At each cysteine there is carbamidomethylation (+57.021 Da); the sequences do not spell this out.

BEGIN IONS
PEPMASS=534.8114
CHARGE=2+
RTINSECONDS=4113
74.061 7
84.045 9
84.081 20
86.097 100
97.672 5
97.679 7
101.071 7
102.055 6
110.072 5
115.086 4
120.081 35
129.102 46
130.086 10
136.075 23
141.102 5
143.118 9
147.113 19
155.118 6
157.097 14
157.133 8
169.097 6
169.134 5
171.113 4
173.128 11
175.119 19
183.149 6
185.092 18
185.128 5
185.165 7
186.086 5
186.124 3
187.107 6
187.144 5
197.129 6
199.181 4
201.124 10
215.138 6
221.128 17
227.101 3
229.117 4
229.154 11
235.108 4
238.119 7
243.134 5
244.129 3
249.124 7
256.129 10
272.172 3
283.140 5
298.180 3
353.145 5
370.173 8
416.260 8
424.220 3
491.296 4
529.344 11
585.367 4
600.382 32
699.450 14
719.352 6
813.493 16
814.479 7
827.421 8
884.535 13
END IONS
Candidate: SPANVALGLAR
P(correct): 0.99
Could also be: none
Matched intensity: 47% | Neutral mass: 1067.608 Da | Residues whose order the peaks leave open: G8-A10
Ions assigned:
  175.119 y1
  416.260 y4
  529.344 y5
  600.382 y6
  699.450 y7
  813.493 y8
  884.535 y9
  491.296 y10 2+
  185.092 b2
  256.129 b3
  370.173 b4
  238.119 b3-H2O
  353.145 b4-NH3
  157.097 a2
  141.102 int(PA-CO)
  143.118 int(VA-CO)
  157.133 int(AL-CO)
  169.097 int(PA)
  171.113 int(VA)
  185.128 int(AL)
  186.086 int(AN)
  283.140 int(PAN)
  86.097 Imm-L/I

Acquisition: Protease: trypsin. Data were collected with HCD fragmentation on Q Exactive Plus.